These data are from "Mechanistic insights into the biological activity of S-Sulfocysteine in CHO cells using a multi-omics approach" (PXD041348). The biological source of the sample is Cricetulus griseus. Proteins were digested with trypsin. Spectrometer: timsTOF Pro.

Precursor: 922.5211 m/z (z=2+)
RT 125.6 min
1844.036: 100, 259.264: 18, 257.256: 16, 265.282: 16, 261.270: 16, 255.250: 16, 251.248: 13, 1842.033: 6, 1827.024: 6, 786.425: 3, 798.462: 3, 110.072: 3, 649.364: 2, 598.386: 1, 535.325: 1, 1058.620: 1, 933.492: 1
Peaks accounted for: 110.072: H immonium, 535.325: b2, 598.386: y2, 649.364: b3, 786.425: b4, 798.462: y4, 933.492: b5, 1058.620: y6, 1844.036: prec
Best candidate: (tmtpro)-MVNHFIAEFK(tmtpro) [0.90]
Mods: a TMTpro tag on the N-terminus and a TMTpro tag on K10 | Molecular formula: C74[13C]14H136N16[15N]4O20S | Precursor mass error: -1.9 ppm | Share of listed intensity explained: 52% | Bond coverage: 6 of 9 | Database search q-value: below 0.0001 | Measured neutral mass: 1843.028 Da | Residues the ladder does not order: M1-V2, A7-E8, F9-K10